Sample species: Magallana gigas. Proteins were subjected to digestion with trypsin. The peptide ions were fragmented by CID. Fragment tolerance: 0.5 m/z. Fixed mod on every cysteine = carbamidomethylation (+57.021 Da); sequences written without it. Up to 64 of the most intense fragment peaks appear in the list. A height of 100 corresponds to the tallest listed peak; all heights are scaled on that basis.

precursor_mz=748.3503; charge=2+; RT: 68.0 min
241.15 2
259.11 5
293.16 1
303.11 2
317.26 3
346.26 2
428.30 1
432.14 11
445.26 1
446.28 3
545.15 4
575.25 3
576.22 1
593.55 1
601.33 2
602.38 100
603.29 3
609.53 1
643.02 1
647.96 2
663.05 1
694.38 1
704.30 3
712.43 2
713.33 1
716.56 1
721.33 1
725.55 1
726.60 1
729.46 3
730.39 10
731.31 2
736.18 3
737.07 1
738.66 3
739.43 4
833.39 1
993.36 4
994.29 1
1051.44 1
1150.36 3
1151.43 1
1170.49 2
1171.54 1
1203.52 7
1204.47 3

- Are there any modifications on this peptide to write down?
  No, nothing to report.

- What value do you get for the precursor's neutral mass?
  1494.686 Da, i.e. (m/z − 1.00728) × 2.

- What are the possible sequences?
  YEPLCEQMVAQK
Certainty: 0.99
Lower-ranked matches: nothing close

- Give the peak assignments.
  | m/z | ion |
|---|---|
| 445.26 | y4 |
| 602.38 | y10++ |
| 704.30 | y6 |
| 739.43 | p-H2O++ |
| 993.36 | y8 |
| 994.29 | y8 iso1 |
| 1150.36 | b9 |
| 1151.43 | b9 iso1 |